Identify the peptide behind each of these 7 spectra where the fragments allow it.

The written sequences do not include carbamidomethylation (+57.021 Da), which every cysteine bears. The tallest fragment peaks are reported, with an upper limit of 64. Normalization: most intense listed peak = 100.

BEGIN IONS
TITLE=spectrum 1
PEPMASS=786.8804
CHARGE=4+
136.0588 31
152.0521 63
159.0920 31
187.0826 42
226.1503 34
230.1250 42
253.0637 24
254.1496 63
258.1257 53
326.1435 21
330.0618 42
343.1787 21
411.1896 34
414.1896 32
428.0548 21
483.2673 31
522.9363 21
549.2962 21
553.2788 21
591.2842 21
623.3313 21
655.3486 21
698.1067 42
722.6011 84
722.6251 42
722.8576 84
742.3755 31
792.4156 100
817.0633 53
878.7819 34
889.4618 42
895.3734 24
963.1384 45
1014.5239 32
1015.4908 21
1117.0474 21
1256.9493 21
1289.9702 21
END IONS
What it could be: unknown
Measured neutral mass: 3143.492 Da

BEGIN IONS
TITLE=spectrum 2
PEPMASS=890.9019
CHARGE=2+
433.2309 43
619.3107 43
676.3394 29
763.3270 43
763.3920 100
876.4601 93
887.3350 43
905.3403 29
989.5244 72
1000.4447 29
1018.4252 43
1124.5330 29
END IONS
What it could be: not identified
Measured neutral mass: 1779.789 Da

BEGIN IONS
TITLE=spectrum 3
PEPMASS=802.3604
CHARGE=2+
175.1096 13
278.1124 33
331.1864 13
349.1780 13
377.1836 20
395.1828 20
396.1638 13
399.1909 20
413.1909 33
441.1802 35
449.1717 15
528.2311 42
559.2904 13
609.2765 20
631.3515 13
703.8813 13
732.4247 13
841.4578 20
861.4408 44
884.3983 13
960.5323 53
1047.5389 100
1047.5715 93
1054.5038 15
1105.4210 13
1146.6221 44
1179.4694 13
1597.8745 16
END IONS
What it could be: unidentified
Measured neutral mass: 1602.706 Da

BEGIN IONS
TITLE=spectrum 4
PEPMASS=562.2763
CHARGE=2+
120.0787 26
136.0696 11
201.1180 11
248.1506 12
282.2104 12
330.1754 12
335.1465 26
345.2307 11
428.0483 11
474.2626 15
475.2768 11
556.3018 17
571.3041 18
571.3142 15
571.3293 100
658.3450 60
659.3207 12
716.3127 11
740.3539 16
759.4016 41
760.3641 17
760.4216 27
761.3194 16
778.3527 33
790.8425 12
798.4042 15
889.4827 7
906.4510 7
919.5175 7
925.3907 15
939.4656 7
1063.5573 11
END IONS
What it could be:
1. YSLNDGEGIR (possible, 55%)
Measured neutral mass: 1122.538 Da
Fragment annotation:
345.23	y3
474.26	y4
760.36	y7
761.32	b7-H2O

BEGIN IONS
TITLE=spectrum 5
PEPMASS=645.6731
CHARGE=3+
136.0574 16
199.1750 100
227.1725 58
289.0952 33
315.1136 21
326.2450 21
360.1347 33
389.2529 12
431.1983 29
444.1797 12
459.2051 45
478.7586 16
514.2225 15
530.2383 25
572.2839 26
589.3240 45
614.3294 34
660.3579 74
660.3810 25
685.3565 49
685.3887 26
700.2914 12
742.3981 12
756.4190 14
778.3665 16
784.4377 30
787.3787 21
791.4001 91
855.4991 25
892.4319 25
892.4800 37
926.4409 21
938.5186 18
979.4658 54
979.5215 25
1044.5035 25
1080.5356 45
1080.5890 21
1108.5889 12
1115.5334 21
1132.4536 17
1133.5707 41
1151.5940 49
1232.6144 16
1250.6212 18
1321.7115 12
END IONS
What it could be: unassigned
Measured neutral mass: 1933.997 Da

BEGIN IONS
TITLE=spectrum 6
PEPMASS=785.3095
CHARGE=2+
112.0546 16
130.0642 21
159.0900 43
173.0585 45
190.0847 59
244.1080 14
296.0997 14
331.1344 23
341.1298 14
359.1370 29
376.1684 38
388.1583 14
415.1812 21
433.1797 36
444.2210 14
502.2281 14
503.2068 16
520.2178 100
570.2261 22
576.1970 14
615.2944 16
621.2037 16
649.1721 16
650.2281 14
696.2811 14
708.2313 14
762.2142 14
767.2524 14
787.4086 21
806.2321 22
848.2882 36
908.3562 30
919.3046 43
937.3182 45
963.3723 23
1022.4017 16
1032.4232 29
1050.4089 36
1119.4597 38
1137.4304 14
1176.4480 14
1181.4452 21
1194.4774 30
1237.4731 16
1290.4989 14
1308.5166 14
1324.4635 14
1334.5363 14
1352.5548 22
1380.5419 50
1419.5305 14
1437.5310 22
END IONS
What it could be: unassigned
Measured neutral mass: 1568.604 Da

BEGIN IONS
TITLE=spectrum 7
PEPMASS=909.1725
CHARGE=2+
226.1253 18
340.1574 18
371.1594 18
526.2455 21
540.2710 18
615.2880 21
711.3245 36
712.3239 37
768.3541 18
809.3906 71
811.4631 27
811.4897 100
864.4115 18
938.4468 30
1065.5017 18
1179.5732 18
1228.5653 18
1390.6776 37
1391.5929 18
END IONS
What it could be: none found
Measured neutral mass: 1816.330 Da

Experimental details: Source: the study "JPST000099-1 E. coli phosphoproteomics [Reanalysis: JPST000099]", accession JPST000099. Biological source: Escherichia coli. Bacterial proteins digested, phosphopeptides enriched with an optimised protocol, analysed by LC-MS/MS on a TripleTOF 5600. Digested with trypsin. Source instrument: TripleTOF 5600.